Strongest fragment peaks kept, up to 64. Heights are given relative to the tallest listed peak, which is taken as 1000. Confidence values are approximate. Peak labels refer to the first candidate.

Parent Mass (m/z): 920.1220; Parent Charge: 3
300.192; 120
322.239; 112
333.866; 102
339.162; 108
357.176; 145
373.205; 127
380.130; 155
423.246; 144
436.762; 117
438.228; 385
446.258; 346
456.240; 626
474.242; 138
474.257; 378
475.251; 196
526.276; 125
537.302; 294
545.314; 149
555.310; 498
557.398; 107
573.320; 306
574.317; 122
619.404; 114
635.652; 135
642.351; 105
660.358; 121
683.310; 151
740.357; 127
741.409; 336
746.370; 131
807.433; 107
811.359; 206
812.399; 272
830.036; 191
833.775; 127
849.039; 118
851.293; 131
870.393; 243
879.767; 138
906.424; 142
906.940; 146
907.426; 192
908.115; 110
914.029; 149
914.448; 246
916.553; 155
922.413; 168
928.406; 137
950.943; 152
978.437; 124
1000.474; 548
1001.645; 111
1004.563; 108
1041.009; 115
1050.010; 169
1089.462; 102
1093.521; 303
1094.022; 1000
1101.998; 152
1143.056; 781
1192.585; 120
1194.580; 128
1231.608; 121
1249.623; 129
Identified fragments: 906.424: y17^2+, 1000.474: y19^2+ +TS, 1050.010: y20^2+ +V, 1093.521: y21^2+ +S, 1143.056: y22^2+ +V, 1192.585: y23^2+ +V, 474.257: b5, 573.320: b6 +V, 660.358: b7 +S, 1249.623: b13, 1194.580: y11-H2O, 746.370: y14-H2O^2+, 1041.009: y20-H2O^2+, 357.176: b4-H2O, 456.240: b5-H2O, 555.310: b6-H2O, 642.351: b7-H2O, 741.409: b8-H2O, 1231.608: b13-H2O, 446.258: a5, 914.448: parent-NH3^3+, 373.205: internal SSVV
Sequences that fit:
- SLSSVVSVTSSSQPVTC(+57.02)NVAHPATNTK - 0.90
Modifications: carbamidomethylation on C17; Chemical formula: C114H192N34O43S; Matched intensity: 45%; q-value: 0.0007; Cleavage: one end was not made by the enzyme; Residues whose order the peaks leave open: S1-S4, T9-S10, S11-Q13, P14-K27

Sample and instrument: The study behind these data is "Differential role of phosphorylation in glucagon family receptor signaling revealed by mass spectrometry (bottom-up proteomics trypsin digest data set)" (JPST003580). The biological material was derived from Homo sapiens. Sample conditions: strain: FreeStyle 293-F; material: cells; treatment: vehicle (DMSO); time: 10 min. Protease used: trypsin.